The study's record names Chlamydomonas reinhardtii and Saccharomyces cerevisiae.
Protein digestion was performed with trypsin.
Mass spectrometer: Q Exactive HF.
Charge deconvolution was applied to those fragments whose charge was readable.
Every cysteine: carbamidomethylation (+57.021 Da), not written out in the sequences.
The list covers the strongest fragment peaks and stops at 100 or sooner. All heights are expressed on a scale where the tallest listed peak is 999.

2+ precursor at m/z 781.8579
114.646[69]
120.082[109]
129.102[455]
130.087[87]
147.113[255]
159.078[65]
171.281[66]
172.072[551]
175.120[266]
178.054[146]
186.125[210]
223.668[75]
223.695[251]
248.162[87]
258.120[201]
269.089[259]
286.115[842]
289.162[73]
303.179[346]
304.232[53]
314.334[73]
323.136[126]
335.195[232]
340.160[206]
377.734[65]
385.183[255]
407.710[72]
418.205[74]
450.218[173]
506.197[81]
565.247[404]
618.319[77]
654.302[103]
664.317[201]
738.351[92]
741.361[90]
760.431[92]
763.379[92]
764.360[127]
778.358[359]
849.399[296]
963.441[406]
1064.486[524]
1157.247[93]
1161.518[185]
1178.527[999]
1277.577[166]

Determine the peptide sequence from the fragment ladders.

For the precursor at m/z 781.8579 in charge state 2+, the neutral mass is 1561.701 Da.

From a start of water plus a proton (19.018), the y ions read from the C-terminal end:
y1 147.113: +128.095 = K
y2 248.162: +101.049 = T
y3 335.195: +87.033 = S
y4 450.218: +115.023 = D
y5 565.247: +115.029 = D
y6 664.317: +99.070 = V
y7 778.358: +114.041 = N
y8 849.399: +71.041 = A
y9 963.441: +114.042 = N
y10 1064.486: +101.045 = T
y11 1178.527: +114.041 = N
Remainder from the last y ion to MH+: 384.18 = residues left unassigned

Series: b; read from: N-terminus; start: a proton (1.007):
b2 172.072: +171.065 = perhaps G + N (order unknown)
b3 286.115: +114.043 = N
b4 385.183: +99.068 = V

Reading, N- to C-terminus: [gap 171.065]NVNTNANVDDSTK (unresolved stretches are given as masses).

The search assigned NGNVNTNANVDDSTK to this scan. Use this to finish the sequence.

171.065 = NG (calculated 171.064)
The whole peptide comes to 1561.697 Da, against 1561.701 measured.

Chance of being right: 99%
Fragment matches: 129.102 -> y1-18 | 130.087 -> y1-17 | 147.113 -> y1 | 172.072 -> b2 | 248.162 -> y2 | 258.120 -> a3 | 269.089 -> b3-17 | 286.115 -> b3 | 335.195 -> y3 | 385.183 -> b4 | 450.218 -> y4 | 565.247 -> y5 | 664.317 -> y6 | 778.358 -> y7 | 849.399 -> y8 | 963.441 -> y9 | 1064.486 -> y10 | 1161.518 -> y11-17 | 1178.527 -> y11